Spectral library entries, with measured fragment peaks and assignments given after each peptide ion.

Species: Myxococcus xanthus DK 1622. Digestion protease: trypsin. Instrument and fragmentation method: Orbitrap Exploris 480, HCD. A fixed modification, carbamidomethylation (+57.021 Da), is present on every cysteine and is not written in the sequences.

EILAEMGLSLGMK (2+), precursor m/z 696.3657
257.095 53
262.152 21
268.165 142
274.122 178
294.623 20
310.216 24
314.171 56 LAE internal
316.165 69
328.152 35
335.176 68 y(3)
338.208 170 b(3)-H2O
356.219 53 b(3)
367.236 50
378.179 100
409.246 76 b(4)-H2O
415.234 42
446.262 22
448.264 31 y(4)
462.231 57
498.273 24
499.785 430
535.287 101 y(5)
538.289 29 b(5)-H2O
551.302 25
560.305 263
573.320 241
575.315 49 y(11)(2+)
597.347 45
631.323 26
632.206 17
632.336 388
639.302 25
640.321 128
645.332 24
648.367 37 y(6)
678.394 48
679.379 34
687.380 28 y(7)-H2O
705.394 250 y(7)
731.260 15
731.406 426
741.362 27
792.463 47
830.473 253
836.436 280 y(8)
901.517 211
921.502 27
947.473 49 y(9)-H2O
965.483 295 y(9)
973.506 39
998.352 22
998.562 999
1022.555 50
1032.549 26
1036.517 336 y(10)
1101.591 32
1119.604 749
1145.630 163
1149.599 253 y(11)
1160.916 28
1182.643 26
Confidence: near certain, 99%

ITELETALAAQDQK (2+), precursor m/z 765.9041
257.162 79 y(2)-H2O
258.144 97 y(2)-NH3
275.172 224 y(2)
322.188 285
326.172 854 b(3)-H2O
344.182 672 b(3)
354.162 46
372.183 75
390.199 249 y(3)
397.208 52
412.255 117
415.217 66 LETA internal
429.273 83 a(4)
437.211 108
439.256 57 b(4)-H2O
455.212 105
457.267 172 b(4)
473.224 245 TELE internal
499.244 48
500.241 65
501.235 104 y(4)-NH3
508.243 52
518.258 264 y(4)
526.249 49
528.296 47
556.258 77
558.304 44
568.300 72 b(5)-H2O
586.312 111 b(5)
589.295 634 y(5)
609.291 56
612.338 43
627.304 128
643.301 45 y(6)-NH3
645.308 89
657.336 43
660.332 830 y(6)
669.348 61 b(6)-H2O
700.370 50
722.352 68
740.385 154 b(7)-H2O
748.370 44
756.389 44 y(7)-NH3
756.891 45
757.403 92
758.394 153 b(7)
773.416 739 y(7)
811.416 56
812.477 55
829.430 73
844.454 567 y(8)
846.443 44
871.468 55
875.452 44
883.506 48
928.474 63 y(9)-NH3
945.502 999 y(9)
1056.537 127 y(10)-H2O
1074.545 786 y(10)
1187.630 386 y(11)
1298.657 69 y(12)-H2O
1316.672 266 y(12)
1417.727 102 y(13)
1418.711 92
Confidence: near certain, 99%

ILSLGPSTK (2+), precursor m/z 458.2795
258.163 22
259.097 24
268.131 14
269.089 24
271.177 40
274.187 32
286.153 17
287.100 94
287.138 22
288.204 20
296.197 41 b(3)-H2O
314.208 40 b(3)
315.169 18
325.152 15
328.217 15
337.149 34
355.160 23
359.241 43
372.189 37
374.157 19
387.272 38
392.733 27 y(8)-H2O(2+)
411.577 31
430.278 126
432.247 96 y(4)
440.243 21
441.287 23
449.264 21
449.751 14
471.258 19 y(5)-H2O
489.267 256 y(5)
507.258 15
515.331 426
529.348 65
533.290 17
537.305 19
541.336 14
559.318 64
568.333 59
585.336 18
602.351 112 y(6)
616.862 17
628.418 61
630.398 45
655.430 40
661.348 15
670.354 19
671.375 40 y(7)-H2O
688.364 166
689.268 15
689.383 999 y(7)
699.473 34
701.433 18
702.342 42
703.335 19
725.437 16
742.458 23
746.419 14
784.458 45 y(8)-H2O
801.418 16
802.467 249 y(8)
812.461 18
815.415 14
857.487 19
Confidence: near certain, 99%

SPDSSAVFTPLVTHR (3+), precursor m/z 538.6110
261.160 61
265.118 119
272.172 121
293.113 96
299.135 57
300.119 31 b(3)
312.182 195
317.145 33
318.182 38 AVF internal
344.197 258
361.719 268 y(6)(2+)
367.702 72
370.172 39
386.213 38
388.185 86
406.199 44
412.246 57 y(7)(2+)
413.225 94 y(3)
418.245 97
425.263 39
482.764 37
487.260 69
490.769 63
498.227 45
503.887 30
512.293 130 y(4)
526.307 62 y(9)-H2O(2+)
527.214 42 b(6)-H2O
535.723 42
541.287 71
545.223 46 b(6)
557.250 33
560.315 264
560.800 41
569.804 240
571.300 40
603.330 44
605.352 44
606.344 38
617.336 53
623.364 999
626.362 123
626.843 72
634.334 56
644.288 105 b(7)
673.399 242
677.800 48
690.801 36
699.818 118
722.431 390 y(6)
734.406 57
736.407 63
750.408 35
751.423 214
786.482 99
791.389 66
805.438 38
818.459 37
822.459 223
893.500 110
970.552 40 y(8)
980.528 135
1081.581 39
1138.601 138
Confidence: very likely, 90%